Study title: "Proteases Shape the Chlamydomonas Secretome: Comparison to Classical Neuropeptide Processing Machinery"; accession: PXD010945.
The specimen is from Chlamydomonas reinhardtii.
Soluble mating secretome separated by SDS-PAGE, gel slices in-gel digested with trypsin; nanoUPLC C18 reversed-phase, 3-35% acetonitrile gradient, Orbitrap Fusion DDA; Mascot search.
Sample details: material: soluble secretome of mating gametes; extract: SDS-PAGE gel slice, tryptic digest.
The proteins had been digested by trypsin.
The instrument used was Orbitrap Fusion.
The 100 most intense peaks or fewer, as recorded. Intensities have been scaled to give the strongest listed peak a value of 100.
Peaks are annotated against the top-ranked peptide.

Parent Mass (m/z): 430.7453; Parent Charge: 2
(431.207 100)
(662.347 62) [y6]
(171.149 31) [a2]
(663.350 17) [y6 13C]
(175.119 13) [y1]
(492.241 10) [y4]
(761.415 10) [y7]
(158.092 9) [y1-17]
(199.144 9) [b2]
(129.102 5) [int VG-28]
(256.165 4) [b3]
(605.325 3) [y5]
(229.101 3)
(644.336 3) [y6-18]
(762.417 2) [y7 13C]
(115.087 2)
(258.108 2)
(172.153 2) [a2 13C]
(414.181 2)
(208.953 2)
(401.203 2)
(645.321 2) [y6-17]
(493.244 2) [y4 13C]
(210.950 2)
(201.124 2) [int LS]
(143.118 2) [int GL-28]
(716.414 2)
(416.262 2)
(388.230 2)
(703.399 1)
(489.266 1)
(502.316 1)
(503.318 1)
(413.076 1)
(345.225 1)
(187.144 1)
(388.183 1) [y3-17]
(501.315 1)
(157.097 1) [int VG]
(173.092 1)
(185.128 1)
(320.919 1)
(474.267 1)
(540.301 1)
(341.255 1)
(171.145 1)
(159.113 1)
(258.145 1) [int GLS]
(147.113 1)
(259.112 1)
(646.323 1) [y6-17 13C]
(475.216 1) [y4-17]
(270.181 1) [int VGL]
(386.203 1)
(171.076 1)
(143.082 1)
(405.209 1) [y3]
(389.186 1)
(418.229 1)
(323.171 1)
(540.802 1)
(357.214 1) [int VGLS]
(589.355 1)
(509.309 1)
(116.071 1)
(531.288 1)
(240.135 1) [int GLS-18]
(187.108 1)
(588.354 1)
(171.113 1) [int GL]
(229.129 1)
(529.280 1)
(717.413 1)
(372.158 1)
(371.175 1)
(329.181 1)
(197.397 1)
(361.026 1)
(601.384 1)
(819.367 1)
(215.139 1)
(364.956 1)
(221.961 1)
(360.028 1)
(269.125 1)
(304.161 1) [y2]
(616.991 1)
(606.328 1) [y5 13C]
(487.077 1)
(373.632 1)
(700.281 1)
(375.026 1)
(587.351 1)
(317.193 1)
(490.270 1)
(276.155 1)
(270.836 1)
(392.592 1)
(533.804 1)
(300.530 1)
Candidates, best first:
1. VVGLSTER: 0.99
Precursor error: -0.3 ppm
Explained intensity: 53%
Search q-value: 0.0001
Observed mass: 859.476 Da